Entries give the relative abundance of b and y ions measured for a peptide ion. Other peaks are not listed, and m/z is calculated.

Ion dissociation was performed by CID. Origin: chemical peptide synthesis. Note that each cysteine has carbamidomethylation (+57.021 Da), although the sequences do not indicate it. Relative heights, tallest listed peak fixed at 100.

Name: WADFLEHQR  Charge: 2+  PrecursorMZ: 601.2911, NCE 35
175.119 8 y1
258.124 16 b2
285.143 10 y4 2+
303.178 23 y2
341.685 23 y5 2+
373.151 34 b3
415.219 17 y6 2+
440.236 62 y3
450.206 3 b7 2+
472.733 100 y7 2+
508.251 43 y8 2+
514.235 5 b8 2+
520.219 11 b4
569.279 100 y4
633.303 18 b5
682.363 54 y5
762.346 12 b6
829.432 48 y6
899.405 23 b7
944.458 67 y7
1015.496 15 y8
1027.463 14 b8

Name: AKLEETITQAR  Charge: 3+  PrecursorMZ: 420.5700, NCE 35
175.119 1 y1
187.611 2 y3 2+
200.139 7 b2
238.135 23 y4 2+
246.156 10 y2
286.158 1 b5 2+
294.677 10 y5 2+
313.223 1 b3
336.682 9 b6 2+
345.201 3 y6 2+
374.215 19 y3
393.224 35 b7 2+
442.266 3 b4
443.748 13 b8 2+
475.262 100 y4
507.777 6 b9 2+
530.785 4 y9 2+
543.295 2 b10 2+
571.309 6 b5
588.346 5 y5
672.356 23 b6
785.440 11 b7

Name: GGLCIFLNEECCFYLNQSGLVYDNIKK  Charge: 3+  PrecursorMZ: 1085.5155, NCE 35
388.292 3 y3
501.249 5 b5
502.335 4 y4
525.303 1 y9 2+
568.819 1 y10 2+
617.362 4 y5
632.848 3 y11 2+
648.317 6 b6
689.870 8 y12 2+
746.412 5 y13 2+
761.401 7 b7
780.425 10 y6
827.944 7 y14 2+
875.444 3 b8
879.493 6 y7
901.478 2 y15 2+
981.493 3 y16 2+
992.578 3 y8
1004.487 3 b9
1049.599 8 y9
1061.508 14 y17 2+
1126.030 16 y18 2+
1133.530 2 b10
1136.631 5 y10
1190.551 26 y19 2+
1247.573 73 y20 2+
1264.690 1 y11
1293.560 1 b11
1304.115 52 y21 2+
1377.649 100 y22 2+
1378.733 69 y12
1434.191 31 y23 2+
1491.817 4 y13
1514.206 6 y24 2+
1600.659 2 b13
1763.723 1 b14
1876.807 2 b15

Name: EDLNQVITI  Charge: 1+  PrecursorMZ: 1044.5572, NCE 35
358.161 2 b3
472.204 3 b4
573.361 3 y5
600.262 10 b5
687.404 2 y6
699.331 54 b6
800.488 6 y7
812.415 100 b7
913.463 51 b8

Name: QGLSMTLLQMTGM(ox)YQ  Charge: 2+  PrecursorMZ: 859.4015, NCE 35
299.171 4 b3
310.140 22 y2
386.203 2 b4
457.175 2 y3
514.197 17 y4
517.244 9 b5
615.244 48 y5
618.292 7 b6
731.376 37 b7
746.285 100 y6
844.460 72 b8
874.343 80 y7
972.518 65 b9
987.427 76 y8
1100.511 20 y9
1103.559 48 b10
1201.559 26 y10
1204.606 35 b11
1261.628 7 b12
1332.600 4 y11
1408.663 24 b13
1419.632 9 y12
1571.727 20 b14

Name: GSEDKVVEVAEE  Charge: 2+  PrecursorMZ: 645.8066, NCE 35
277.103 11 y2
348.140 32 y3
389.130 10 b4
422.706 3 b8 2+
447.209 20 y4
451.745 1 y8 2+
472.240 5 b9 2+
507.759 17 b10 2+
509.259 3 y9 2+
517.225 6 b5
572.280 46 b11 2+
573.780 6 y10 2+
576.251 37 y5
616.294 15 b6
617.296 9 y11 2+
675.320 11 y6
715.362 51 b7
774.388 5 y7
844.405 36 b8
902.483 7 y8
943.473 100 b9
1014.510 49 b10
1017.510 2 y9
1143.553 16 b11

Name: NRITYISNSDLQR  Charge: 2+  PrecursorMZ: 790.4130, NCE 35
271.151 4 b2
303.178 1 y2
381.219 3 b6 2+
384.235 2 b3
416.262 58 y3
485.283 3 b4
531.289 3 y4
582.786 2 b10 2+
618.321 4 y5
639.328 1 b11 2+
648.346 8 b5
655.341 29 y11 2+
703.357 20 b12 2+
732.363 5 y6
733.392 88 y12 2+
761.430 21 b6
819.396 22 y7
848.462 4 b7
932.480 15 y8
962.505 4 b8
1049.537 3 b9
1095.543 14 y9
1164.564 100 b10
1196.591 21 y10
1277.648 8 b11
1309.675 18 y11
1405.707 15 b12

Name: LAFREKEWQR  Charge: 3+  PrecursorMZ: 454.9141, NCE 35
175.119 15 y1
185.128 9 b2
245.132 2 y3 2+
303.178 7 y2
309.653 4 y4 2+
332.197 3 b3
373.221 2 b6 2+
373.701 9 y5 2+
437.743 49 b7 2+
488.298 2 b4
489.257 23 y3
516.273 12 y7 2+
589.807 100 y8 2+
594.812 6 b9 2+
617.341 10 b5
618.299 21 y4
625.325 97 y9 2+
745.436 8 b6
746.394 4 y5

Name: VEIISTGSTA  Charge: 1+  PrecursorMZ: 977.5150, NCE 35
342.202 6 b3
436.204 16 y5
455.286 14 b4
523.236 71 y6
542.318 16 b5
636.320 35 y7
643.366 22 b6
700.388 57 b7
749.404 24 y8
787.420 69 b8
878.447 2 y9
888.467 100 b9

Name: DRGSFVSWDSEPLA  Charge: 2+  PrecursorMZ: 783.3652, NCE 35
300.192 38 y3
416.189 1 b4
429.234 3 y4
516.266 2 y5
563.257 8 b5
569.252 20 b10 2+
631.293 13 y6
633.773 2 b11 2+
662.326 40 b6
682.299 15 b12 2+
725.852 14 y13 2+
738.841 63 b13 2+
749.358 11 b7
817.373 9 y7
904.405 23 y8
935.437 27 b8
1003.473 7 y9
1050.464 11 b9
1137.496 7 b10
1266.539 100 b11